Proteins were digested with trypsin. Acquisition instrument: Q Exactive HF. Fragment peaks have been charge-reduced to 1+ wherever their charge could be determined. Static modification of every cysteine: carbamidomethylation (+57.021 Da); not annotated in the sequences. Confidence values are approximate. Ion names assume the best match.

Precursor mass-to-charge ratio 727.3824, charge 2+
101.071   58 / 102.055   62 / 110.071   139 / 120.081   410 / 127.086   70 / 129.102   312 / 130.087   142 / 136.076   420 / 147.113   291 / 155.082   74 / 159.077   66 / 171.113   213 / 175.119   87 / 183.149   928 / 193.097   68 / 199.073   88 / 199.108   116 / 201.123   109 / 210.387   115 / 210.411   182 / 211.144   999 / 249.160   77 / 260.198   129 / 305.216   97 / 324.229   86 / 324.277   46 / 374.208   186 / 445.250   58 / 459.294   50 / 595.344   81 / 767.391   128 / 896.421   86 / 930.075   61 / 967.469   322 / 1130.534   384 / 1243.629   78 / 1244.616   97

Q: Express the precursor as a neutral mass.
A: In daltons, 1452.750, from (m/z − 1.00728) × 2.

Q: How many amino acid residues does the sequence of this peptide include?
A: 13 amino acid residues.

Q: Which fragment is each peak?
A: 147.113 = y1+ +K, 260.198 = y2+ +L, 595.344 = y5+ +STF, 767.391 = y7+ +GD, 896.421 = y8+ +E, 967.469 = y9+ +A, 1130.534 = y10+ +Y, 1243.629 = y11+ +L, 211.144 = b2+ +IP, 324.229 = b3+ +L, 129.102 = y1-H2O+, 130.087 = y1-NH3+, 183.149 = a2+, 374.208 = PLY internal, 102.055 = immonium E, 120.081 = immonium F, 136.076 = immonium Y

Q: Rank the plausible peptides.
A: IPLYAEGDSTFLK - 0.99

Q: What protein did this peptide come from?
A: Valine--tRNA ligase (valS, Q0K841), residues 829 to 841.

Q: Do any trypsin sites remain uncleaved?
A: No.

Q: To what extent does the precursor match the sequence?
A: Theoretical m/z 727.3823; mass error +0.1 ppm.